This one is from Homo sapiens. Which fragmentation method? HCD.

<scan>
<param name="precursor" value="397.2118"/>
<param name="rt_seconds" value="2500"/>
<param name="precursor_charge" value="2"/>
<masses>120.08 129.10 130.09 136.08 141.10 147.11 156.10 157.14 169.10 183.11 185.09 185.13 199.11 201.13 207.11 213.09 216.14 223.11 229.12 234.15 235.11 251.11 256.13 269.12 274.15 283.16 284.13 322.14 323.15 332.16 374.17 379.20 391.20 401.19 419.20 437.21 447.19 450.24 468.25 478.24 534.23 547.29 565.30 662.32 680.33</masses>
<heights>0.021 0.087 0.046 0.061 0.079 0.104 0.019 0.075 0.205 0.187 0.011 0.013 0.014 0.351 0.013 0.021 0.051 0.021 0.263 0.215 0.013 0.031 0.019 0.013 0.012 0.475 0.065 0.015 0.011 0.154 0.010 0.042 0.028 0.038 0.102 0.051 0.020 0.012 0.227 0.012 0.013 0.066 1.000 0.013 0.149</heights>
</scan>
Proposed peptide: IDPAYSK, firm, 99%
Mods: none; Formula: C36H56N8O12
Fragment annotation: 129.10 -> y1-H2O, 130.09 -> y1-NH3, 136.08 -> immonium Y, 141.10 -> PA-CO internal, 147.11 -> y1, 169.10 -> PA internal, 185.09 -> DP-CO internal, 201.13 -> a2, 207.11 -> AY-CO internal, 213.09 -> DP internal, 216.14 -> y2-H2O, 223.11 -> YS-CO internal, 229.12 -> b2, 234.15 -> y2, 235.11 -> AY internal, 251.11 -> YS internal, 274.15 -> y5-H2O^2, 283.16 -> y5^2, 284.13 -> DPA internal, 322.14 -> AYS internal, 332.16 -> PAY internal, 379.20 -> b4-H2O, 419.20 -> PAYS internal, 447.19 -> DPAY internal, 450.24 -> y4-H2O, 468.25 -> y4, 547.29 -> y5-H2O, 565.30 -> y5, 662.32 -> y6-H2O, 680.33 -> y6